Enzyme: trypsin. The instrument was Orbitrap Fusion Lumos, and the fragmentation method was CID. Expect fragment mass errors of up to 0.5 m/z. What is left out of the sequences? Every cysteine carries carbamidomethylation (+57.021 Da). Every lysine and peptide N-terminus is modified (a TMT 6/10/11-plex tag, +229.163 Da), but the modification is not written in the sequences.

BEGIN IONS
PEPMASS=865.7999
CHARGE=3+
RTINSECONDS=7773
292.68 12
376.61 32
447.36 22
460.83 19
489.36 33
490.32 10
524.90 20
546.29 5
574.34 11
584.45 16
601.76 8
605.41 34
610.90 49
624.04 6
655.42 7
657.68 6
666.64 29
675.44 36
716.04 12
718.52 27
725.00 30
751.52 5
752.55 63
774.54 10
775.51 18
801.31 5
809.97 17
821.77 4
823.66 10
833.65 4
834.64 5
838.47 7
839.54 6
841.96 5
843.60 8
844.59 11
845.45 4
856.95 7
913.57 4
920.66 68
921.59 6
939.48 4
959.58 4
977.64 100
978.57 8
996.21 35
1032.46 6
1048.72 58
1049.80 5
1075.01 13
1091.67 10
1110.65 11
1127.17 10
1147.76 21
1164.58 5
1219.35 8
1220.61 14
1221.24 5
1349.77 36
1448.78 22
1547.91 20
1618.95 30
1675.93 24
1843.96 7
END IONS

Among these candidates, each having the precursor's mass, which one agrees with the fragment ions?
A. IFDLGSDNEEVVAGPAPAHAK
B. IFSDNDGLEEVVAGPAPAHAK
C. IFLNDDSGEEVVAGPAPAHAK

Selected: A, IFDLGSDNEEVVAGPAPAHAK.

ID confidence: secure, 99%
Fragment matches: 292.68 y3++; 447.36 y2; 460.83 y7++; 489.36 y8++ or b7++; 524.90 y9++; 574.34 y10++; 584.45 y3; 605.41 b3; 610.90 b9++; 624.04 y11++; 655.42 y4; 666.64 b10-H2O++; 675.44 b10++; 716.04 b11-H2O++; 718.52 b4; 725.00 b11++; 752.55 y5; 774.54 b12++; 775.51 b5; 809.97 b13++ or y14++; 823.66 y6; 834.64 a6; 838.47 b14++; 844.59 b6-H2O; 845.45 b6-H2O 13C; 913.57 b16-H2O++; 920.66 y7; 921.59 y7 13C; 939.48 y17++; 977.64 y8 or b7; 996.21 y18++; 1048.72 y9; 1049.80 y9 13C; 1075.01 b19++; 1091.67 b8; 1110.65 b20++; 1127.17 y20++; 1147.76 y10; 1220.61 b9; 1349.77 b10; 1448.78 b11; 1547.91 b12; 1618.95 y14 or b13; 1675.93 b14; 1843.96 b16